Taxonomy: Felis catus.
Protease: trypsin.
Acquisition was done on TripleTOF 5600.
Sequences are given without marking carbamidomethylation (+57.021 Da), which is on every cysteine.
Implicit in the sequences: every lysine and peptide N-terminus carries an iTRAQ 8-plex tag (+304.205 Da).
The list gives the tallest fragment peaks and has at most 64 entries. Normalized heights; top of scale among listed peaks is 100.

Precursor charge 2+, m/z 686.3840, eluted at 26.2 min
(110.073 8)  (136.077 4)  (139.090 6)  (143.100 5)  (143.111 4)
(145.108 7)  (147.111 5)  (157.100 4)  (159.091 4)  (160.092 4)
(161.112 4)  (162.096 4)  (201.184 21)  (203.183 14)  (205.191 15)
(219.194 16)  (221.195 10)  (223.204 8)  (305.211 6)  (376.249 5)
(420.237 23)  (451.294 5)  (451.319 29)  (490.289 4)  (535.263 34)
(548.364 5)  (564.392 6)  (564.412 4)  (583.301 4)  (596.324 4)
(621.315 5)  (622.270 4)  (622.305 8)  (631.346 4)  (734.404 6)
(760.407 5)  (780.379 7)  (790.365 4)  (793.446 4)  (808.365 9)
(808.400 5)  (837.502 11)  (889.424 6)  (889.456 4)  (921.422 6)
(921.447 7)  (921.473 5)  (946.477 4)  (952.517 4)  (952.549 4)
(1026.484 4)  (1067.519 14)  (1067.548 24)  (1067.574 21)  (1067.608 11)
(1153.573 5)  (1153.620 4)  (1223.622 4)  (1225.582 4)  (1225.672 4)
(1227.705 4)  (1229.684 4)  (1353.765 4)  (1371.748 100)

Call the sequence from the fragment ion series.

The neutral mass of the precursor (m/z 686.3840, 2+) is 1370.753 Da.

y ladder, starting at 19.018 for water plus a proton, read from the C-terminus:
y1 451.319: +432.301 = K(+304.21)
y2 564.412: +113.093 = L/I
y? 837.502: +273.090 = a stretch that the mass alone does not identify
y? 952.517: +115.015 = D
Delta (MH+ - last y): 419.24 = D with the terminal +304.21

b series, N-terminal end first, starting from the mass of a proton (1.007):
b1 420.237: +419.230 = D with the terminal +304.21
b2 535.263: +115.026 = D
b3 622.305: +87.042 = S
b? 808.365: +186.060 = a gap that may be W, or A + D, or E + G (this step gives no order)
b? 921.447: +113.082 = L/I
Subtract the last b ion from the whole peptide (MH+, less water): 432.30 = K(+304.21)

That gives DDS<gap 186.060>LK; these steps do not settle the rest. L stands for leucine or isoleucine, which have the same mass.

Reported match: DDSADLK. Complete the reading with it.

AD accounts for the 186.060 gap (calc. 186.064).
Whole peptide: calculated 1370.750 Da, measured 1370.753.

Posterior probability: 0.90
Assignments: 451.319 (y1) | 564.412 (y2) | 837.502 (y5) | 952.517 (y6) | 420.237 (b1) | 535.263 (b2) | 622.305 (b3) | 808.365 (b5) | 921.447 (b6) | 790.365 (b5-H2O) | 305.211 (whole tag)